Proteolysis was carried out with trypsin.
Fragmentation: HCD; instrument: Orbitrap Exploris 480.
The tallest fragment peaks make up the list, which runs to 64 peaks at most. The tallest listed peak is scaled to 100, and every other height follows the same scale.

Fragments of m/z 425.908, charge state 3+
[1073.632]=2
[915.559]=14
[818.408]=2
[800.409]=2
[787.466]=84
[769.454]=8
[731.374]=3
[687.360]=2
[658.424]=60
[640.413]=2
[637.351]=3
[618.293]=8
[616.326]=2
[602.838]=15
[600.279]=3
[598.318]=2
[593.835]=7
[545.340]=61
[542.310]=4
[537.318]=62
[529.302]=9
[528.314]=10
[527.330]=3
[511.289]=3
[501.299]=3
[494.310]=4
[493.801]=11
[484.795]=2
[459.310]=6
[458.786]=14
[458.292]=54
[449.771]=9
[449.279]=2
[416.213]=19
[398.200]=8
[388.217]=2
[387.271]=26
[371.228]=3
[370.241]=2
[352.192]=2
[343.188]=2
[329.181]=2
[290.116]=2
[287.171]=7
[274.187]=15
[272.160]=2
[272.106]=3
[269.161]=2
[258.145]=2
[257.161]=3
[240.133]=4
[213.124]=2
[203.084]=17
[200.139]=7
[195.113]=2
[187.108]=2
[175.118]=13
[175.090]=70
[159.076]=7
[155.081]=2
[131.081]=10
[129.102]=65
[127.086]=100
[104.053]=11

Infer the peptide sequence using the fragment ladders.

Precursor record: m/z 425.908 | charge 3+ | neutral mass 1274.702 Da.

Here is the y series, read from the C-terminus and starting from water plus a proton (19.018):
y1 175.118: +156.100 = R
y2 274.187: +99.069 = V
y3 387.271: +113.084 = L/I
y5 545.340: +158.069 = possibly A + S, or G + T (order not shown)
y6 658.424: +113.084 = L/I
y7 787.466: +129.042 = E
y8 915.559: +128.093 = K
y10 1073.632: +158.073 = possibly A + S, or G + T (order not shown)
MH+ - last y ion: 202.08 = possibly A + M, or C + V, or D + S, or T + T (order not shown)

We read the b series from the N-terminus, starting from a proton (1.007):
b2 203.084: +202.077 = possibly A + M, or C + V, or D + S, or T + T (order not shown)
b3 290.116: +87.032 = S
b(n) 618.293: +328.177 = an unread stretch
b(n) 731.374: +113.081 = L/I
b(n) 818.408: +87.034 = S

The complement of y 915.559 lies 71.04 from b 290.116: A
The complement of y 387.271 lies 71.04 from b 818.408: A

That gives <gap 202.077>SAKELSALVR; these steps do not settle the rest. L = Leu or Ile.

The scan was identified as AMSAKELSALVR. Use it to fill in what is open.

AM accounts for the 202.077 gap (calc. 202.078).
Total: 1274.702 Da calculated, 1274.702 Da from the precursor.

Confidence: 99%
Peak identities: y1 175.118 | y2 274.187 | y3 387.271 | y5 545.340 | y6 658.424 | y7 787.466 | y8 915.559 | y9++ 493.801 | y10 1073.632 | y10++ 537.318 | y11++ 602.838 | b2 203.084 | b3 290.116 | b6 618.293 | b7 731.374 | b8 818.408 | y2-NH3 257.161 | y3-NH3 370.241 | y5-H2O 527.330 | y5-NH3 528.314 | y6-H2O 640.413 | y7-H2O 769.454 | y8-H2O++ 449.279 | y8-NH3++ 449.771 | y9-H2O++ 484.795 | y11-H2O++ 593.835 | b3-H2O 272.106 | b6-H2O 600.279 | a2 175.090 | int(SA-CO) 131.081 | int(SA) 159.076 | int(AK) 200.139 | int(KE-H2O) 240.133 | int(KE) 258.145 | int(SAK-H2O) 269.161 | int(LSA) 272.160 | int(SAK) 287.171 | int(AKE) 329.181 | int(KEL) 371.228 | int(SAKE) 416.213 | M immonium 104.053